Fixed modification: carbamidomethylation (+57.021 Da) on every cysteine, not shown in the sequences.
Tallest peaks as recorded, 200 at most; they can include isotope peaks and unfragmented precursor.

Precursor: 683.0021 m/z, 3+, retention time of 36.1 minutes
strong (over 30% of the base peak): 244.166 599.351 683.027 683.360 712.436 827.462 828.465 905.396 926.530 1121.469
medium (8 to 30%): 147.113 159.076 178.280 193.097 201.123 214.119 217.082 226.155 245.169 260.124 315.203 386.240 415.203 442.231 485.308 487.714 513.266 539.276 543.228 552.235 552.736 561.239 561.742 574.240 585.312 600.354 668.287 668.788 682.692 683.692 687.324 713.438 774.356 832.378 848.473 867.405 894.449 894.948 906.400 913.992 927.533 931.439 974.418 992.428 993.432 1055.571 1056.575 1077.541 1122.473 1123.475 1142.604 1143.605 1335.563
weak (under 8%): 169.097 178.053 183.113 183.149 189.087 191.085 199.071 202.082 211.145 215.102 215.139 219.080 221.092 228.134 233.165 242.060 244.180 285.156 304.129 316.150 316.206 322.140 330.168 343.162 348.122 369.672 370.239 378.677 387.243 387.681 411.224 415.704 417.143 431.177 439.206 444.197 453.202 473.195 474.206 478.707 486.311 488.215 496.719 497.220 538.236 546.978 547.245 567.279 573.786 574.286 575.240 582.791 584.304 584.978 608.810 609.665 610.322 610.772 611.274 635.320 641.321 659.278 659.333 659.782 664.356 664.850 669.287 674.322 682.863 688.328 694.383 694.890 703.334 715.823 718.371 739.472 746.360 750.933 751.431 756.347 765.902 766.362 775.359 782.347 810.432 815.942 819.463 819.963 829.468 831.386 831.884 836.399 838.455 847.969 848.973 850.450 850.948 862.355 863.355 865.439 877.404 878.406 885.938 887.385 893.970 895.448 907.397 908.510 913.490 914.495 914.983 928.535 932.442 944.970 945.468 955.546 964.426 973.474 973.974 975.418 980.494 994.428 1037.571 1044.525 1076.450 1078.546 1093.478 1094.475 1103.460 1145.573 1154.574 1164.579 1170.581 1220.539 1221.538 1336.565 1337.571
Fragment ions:
y1 +K	147.113
y2 +P	244.166
y3 +A	315.203
y4 +A	386.240
y5 +V	485.308
y6 +N	599.351
y7 +L	712.436
y8 +D	827.462
y9 +V	926.530
y10 +E	1055.571
y11 +S	1142.604
y16^2+	894.449
y17^2+ +T	944.970
y18^2+ +G	973.474
b2 +TG	159.076
b3 +T	260.124
b8	905.396
b8^2+	453.202
b9 +S	992.428
b9^2+	496.719
b10 +E	1121.469
b10^2+	561.239
b11 +V	1220.539
b11^2+	610.772
b12 +D	1335.563
b12^2+	668.287
b15^2+ +LNV	831.386
y2-H2O	226.155
y8-NH3	810.432
y10-H2O	1037.571
b8-H2O	887.385
b8-H2O^2+	444.197
b9-H2O	974.418
b9-H2O^2+	487.714
b10-H2O	1103.460
b10-H2O^2+	552.235
b12-H2O^2+	659.278
b13-H2O^2+	715.823
a8	877.404
a10	1093.478
int(AP)	169.097
int(IS(-18.01))	183.113
int(SE-CO)	189.087
int(SE-H2O)	199.071
int(NV)	214.119
int(VD)	215.102
int(SE)	217.082
int(LN)	228.134
int(NVA)	285.156
int(SEV)	316.150
int(DLN)	343.162
int(SEVD)	431.177
int(VDLN)	442.231
y2 13C	245.169
y3 13C	316.206
y4 13C	387.243
y5 13C	486.311
b9-H2O^2+ 13C	488.215
b9^2+ 13C	497.220
b10-H2O^2+ 13C	552.736
b10^2+ 13C	561.742
y6 13C	600.354
b11^2+ 13C	611.274
b12-H2O^2+ 13C	659.782
b12^2+ 13C	668.788
b12^2+ 13C2	669.287
y7 13C	713.438
y8 13C	828.465
y8 13C2	829.468
b15^2+ 13C	831.884
b15^2+ 13C2	832.378
a8 13C	878.406
y16^2+ 13C	894.948
y16^2+ 13C2	895.448
b8 13C	906.400
b8 13C2	907.397
y9 13C	927.533
y9 13C2	928.535
y17^2+ 13C	945.468
y18^2+ 13C	973.974
b9-H2O 13C	975.418
b9 13C	993.432
b9 13C2	994.428
y10 13C	1056.575
a10 13C	1094.475
b10 13C	1122.473
b10 13C2	1123.475
y11 13C	1143.605
b11 13C	1221.538
b12 13C	1336.565
b12 13C2	1337.571
Candidates:
#1 TGTCRIS(-18.01)M(+15.99)SEVDLNVAAPK, likely, 80%
#2 anything else, unlikely, 20%
Observed mass: 2045.984 Da

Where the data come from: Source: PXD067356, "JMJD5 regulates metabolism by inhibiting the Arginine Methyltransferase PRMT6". Organisms in this study: Homo sapiens and Mus musculus. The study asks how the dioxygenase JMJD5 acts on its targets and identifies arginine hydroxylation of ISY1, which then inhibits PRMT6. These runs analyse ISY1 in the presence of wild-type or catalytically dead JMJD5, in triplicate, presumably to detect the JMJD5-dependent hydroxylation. Recorded for this sample: genotype: JMJD5 wild type. Proteins were digested with trypsin. Instrument used: Orbitrap Fusion Lumos. Fragmentation used: HCD.